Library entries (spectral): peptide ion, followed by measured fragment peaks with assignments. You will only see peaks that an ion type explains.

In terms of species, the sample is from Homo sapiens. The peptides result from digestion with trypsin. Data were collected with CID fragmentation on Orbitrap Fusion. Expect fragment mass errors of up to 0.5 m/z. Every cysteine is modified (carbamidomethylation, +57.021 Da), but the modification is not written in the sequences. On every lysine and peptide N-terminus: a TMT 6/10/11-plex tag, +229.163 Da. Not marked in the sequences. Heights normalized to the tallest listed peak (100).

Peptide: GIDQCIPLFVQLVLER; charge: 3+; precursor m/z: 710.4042
304.14	6	y2
417.30	26	y3
418.22	4	y3 iso1
458.93	12	b6^2
515.33	9	b3
516.32	15	y4
517.36	4	y4 iso1
563.85	5	b8^2
607.61	61	y10^2
629.44	6	y5
637.54	13	b9^2
643.38	6	b4
644.41	1	b4 iso1
687.07	18	b10^2
757.54	5	y6
803.45	14	b5
804.44	7	b5 iso1
807.71	64	b12^2
857.21	100	b13^2
913.80	30	b14^2
916.57	39	b6
917.52	19	b6 iso1
1003.58	7	y8
1004.56	3	y8 iso1
1126.66	3	b8
1127.72	2	b8 iso1
1195.76	2	y10-H2O
1196.82	2	y10-H2O iso1
1213.80	40	y10
1214.81	24	y10 iso1
1372.78	2	b10
Assignment confidence: secure